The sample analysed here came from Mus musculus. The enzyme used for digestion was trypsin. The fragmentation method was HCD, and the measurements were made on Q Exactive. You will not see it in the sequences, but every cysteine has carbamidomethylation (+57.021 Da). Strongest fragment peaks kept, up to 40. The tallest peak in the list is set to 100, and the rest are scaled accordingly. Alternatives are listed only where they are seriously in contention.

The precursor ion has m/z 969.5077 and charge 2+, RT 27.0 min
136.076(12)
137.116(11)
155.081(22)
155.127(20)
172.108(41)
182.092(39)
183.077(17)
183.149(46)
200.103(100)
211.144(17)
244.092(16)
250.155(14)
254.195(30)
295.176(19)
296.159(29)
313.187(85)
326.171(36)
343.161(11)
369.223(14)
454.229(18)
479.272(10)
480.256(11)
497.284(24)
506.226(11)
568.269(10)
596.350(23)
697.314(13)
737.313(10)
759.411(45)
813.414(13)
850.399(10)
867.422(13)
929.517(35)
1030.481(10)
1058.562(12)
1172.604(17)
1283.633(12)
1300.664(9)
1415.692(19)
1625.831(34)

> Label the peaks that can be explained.
- y1 +K[Label:13C(6)15N(2)], 155.127
- y2 +V, 254.195
- y3 +D, 369.223
- y4 +Q, 497.284
- y5 +V, 596.350
- y6 +Y, 759.411
- y8 +GI, 929.517
- y9 +E, 1058.562
- y10 +N, 1172.604
- y11 +Q, 1300.664
- y12 +D, 1415.692
- y14 +PL, 1625.831
- y14^2, 813.414
- b2 +QA, 200.103
- b3 +I, 313.187
- y1-H2O, 137.116
- y4-H2O, 479.272
- y4-NH3, 480.256
- y11-NH3, 1283.633
- b2-H2O, 182.092
- b2-NH3, 183.077
- b3-H2O, 295.176
- b3-NH3, 296.159
- a2, 172.108
- int(IP-CO), 183.149
- int(IP), 211.144
- int(DQ), 244.092
- int(PLD), 326.171
- int(VQD), 343.161
- int(PLDQ), 454.229
- int(YVQD), 506.226
- int(PLDQN), 568.269
- int(PLDQNE), 697.314
- imm(Y), 136.076

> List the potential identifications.
* QAIPLDQNEGIYVQDVK[Label:13C(6)15N(2)]: very high, 99%

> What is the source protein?
Major vault protein (Mvp, Q9EQK5), residues 378 to 394.

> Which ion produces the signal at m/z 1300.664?
m/z 1300.664 is identified as y11, representing the last 11 residues (QNEGIYVQDVK), charge 1+.